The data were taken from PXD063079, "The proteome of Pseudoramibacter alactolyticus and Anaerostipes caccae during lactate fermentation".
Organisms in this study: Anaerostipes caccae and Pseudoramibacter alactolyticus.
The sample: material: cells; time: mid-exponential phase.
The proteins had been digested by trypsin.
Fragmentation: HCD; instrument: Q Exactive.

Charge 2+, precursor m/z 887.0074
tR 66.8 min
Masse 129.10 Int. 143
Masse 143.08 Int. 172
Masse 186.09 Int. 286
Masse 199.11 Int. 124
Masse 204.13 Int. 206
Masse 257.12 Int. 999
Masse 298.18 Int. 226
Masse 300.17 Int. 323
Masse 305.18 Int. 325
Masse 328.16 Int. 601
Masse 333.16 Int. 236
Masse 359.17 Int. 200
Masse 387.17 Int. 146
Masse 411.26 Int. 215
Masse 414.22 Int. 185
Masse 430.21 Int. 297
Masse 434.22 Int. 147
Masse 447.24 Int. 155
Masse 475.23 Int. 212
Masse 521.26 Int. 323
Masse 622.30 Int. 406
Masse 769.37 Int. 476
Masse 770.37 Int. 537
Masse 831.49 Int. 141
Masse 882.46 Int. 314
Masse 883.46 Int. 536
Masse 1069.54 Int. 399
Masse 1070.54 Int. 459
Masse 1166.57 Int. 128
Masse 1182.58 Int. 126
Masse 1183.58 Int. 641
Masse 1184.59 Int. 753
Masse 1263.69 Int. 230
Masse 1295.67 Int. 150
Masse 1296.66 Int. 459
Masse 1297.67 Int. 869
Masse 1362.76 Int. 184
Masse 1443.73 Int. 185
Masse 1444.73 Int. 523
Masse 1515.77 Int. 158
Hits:
1. TPVLVDGFISTAGALIAK: 0.90
Mods: none
Molecular formula: C82H137N19O24
Theoretical neutral mass: 1772.0084 Da
Mass error: -4.6 ppm
Explained intensity: 10%
Cleavages seen: 5 of 17
Protein: Nicotinate-nucleotide--dimethylbenzimidazole phosphoribosyltransferase (cobT, E6MHU7)
Stretches of unproven order: T1-P2, D6-I9, S10-K18
Annotated peaks: 1263.69 -> y13, 298.18 -> b3, 411.26 -> b4, 1362.76 -> y14, 129.10 -> y1-H2O, 831.49 -> y9, 199.11 -> b2